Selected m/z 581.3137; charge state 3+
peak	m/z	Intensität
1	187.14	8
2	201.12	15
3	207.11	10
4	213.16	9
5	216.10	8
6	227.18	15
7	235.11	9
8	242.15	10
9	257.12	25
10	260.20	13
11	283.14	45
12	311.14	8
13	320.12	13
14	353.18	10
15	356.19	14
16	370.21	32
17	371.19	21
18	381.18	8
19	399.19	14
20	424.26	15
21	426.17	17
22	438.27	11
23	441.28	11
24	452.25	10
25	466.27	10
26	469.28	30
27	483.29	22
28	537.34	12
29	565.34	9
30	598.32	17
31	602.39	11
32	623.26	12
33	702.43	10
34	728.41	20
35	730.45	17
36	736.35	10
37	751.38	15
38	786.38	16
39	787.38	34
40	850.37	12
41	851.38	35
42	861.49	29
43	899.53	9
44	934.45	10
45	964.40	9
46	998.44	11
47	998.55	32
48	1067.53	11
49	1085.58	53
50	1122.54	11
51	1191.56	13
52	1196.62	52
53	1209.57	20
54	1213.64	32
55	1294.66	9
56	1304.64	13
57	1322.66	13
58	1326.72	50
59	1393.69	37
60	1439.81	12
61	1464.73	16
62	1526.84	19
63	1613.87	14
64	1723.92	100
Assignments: 260.20 y2; 602.39 y6; 730.45 y7; 861.49 y8; 998.55 y9; 1085.58 y10; 1213.64 y11; 1326.72 y12; 1439.81 y13; 1526.84 y14; 1613.87 y15; 216.10 b2; 1196.62 y11-17; 598.32 y11-18^2; 399.19 b4-17; 1122.54 b10-18; 1209.57 b11-18; 1322.66 b12-18; 1393.69 b13-18; 1464.73 b14-18
Proposed peptide: QSSLIQSHMQSLAAIK
Estimated probability: 99%
Next best: none found
PTMs: none
Chemical formula: C74H128N22O24S
Theoretical neutral mass: 1740.9193 Da
Precursor error: +0.0 ppm
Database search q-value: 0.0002
From protein: Myosin-4 (MYO4, P32492)
Location: 1021-1036
Organism: Saccharomyces cerevisiae
Order not fixed by the main ion series: S11-A14, I15-K16

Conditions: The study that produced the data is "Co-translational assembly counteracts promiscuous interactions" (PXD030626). Sample species: Saccharomyces cerevisiae. Experimental condition: material: affinity pull-down eluate. enzyme=trypsin. MS/MS acquired on Orbitrap Fusion Lumos. Fragment peaks have been charge-reduced to 1+ wherever their charge could be determined.